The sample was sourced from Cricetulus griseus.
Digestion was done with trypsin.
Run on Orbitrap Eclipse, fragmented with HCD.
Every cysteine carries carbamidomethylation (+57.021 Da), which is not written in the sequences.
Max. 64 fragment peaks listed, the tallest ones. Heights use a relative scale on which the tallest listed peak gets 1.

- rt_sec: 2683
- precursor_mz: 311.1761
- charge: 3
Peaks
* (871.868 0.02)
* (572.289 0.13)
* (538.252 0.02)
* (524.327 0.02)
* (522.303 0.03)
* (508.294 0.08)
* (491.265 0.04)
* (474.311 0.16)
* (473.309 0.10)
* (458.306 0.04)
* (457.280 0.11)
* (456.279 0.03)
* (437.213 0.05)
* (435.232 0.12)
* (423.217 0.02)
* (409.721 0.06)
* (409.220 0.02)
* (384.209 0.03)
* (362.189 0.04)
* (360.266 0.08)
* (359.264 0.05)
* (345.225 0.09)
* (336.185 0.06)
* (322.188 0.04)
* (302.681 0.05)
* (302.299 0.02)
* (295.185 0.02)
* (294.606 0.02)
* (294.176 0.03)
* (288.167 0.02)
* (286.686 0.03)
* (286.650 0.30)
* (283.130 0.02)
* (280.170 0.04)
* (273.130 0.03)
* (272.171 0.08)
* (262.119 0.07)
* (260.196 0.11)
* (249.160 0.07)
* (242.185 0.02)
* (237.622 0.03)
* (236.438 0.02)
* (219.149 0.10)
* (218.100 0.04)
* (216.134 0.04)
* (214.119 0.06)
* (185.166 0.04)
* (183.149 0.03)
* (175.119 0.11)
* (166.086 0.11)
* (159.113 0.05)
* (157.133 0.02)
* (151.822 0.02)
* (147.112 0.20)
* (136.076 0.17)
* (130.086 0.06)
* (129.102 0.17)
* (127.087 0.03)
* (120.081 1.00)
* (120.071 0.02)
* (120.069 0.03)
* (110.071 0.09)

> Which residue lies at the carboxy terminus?
R (arginine).

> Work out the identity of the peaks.
175.119 [y1], 272.171 [y2], 435.232 [y3], 572.289 [y4], 286.650 [y4^2], 336.185 [y5^2], 409.721 [y6^2], 110.071 [imm(H)], 120.081 [imm(F)], 136.076 [imm(Y)]

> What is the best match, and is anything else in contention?
IFVHYPR
Confidence: very high, 99%

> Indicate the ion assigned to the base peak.
Ion: imm(F). m/z: 120.081. Corresponds to the immonium ion of phenylalanine.